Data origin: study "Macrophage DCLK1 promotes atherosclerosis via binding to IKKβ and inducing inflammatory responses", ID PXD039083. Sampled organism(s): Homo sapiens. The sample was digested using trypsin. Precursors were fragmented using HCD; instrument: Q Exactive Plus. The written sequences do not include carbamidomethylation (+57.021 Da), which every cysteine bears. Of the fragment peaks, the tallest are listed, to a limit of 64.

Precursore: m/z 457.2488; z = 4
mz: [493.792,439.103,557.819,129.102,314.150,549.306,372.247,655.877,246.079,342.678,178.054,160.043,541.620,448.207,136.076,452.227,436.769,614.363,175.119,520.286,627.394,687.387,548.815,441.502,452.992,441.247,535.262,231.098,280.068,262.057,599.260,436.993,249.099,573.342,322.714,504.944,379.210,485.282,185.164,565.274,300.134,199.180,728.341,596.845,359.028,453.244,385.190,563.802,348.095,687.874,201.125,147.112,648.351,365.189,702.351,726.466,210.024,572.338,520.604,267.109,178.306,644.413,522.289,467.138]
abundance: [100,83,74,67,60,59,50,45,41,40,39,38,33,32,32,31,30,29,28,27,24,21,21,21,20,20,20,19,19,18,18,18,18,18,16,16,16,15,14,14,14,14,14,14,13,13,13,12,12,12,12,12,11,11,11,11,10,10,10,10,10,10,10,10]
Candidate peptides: {"GKEHM[Oxidation]IQNEVSILRR": "99%"}
PTMs: oxidation on M5
Calculated mass: 1824.9629 Da
Backbone bonds with an ion: 8 of 14
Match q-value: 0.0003
From protein: Serine/threonine-protein kinase DCLK1 (DCLK1, O15075)
Protein positions: 428-442
Protein's organism: Homo sapiens
Observed mass: 1824.966 Da
Fragment assignments: 175.119 = y1 +R; 644.413 = y5; 322.714 = y5^2; 372.247 = y6^2 +V; 436.769 = y7^2 +E; 493.792 = y8^2 +N; 557.819 = y9^2 +Q; 614.363 = y10^2 +I; 687.874 = y11^2 +M[Oxidation]; 452.227 = b4; 599.260 = b5 +M[Oxidation]; 300.134 = b5^2; 627.394 = y5-NH3; 726.466 = y6-NH3; 485.282 = y8-NH3^2; 548.815 = y9-H2O^2; 549.306 = y9-NH3^2; 655.877 = y11-CH4SO^2; 535.262 = b5-CH4SO; 441.247 = parent-CH4SO^4; 452.992 = parent-NH3^4; 441.502 = parent-CH4SO^4+i; 453.244 = parent-NH3^4+i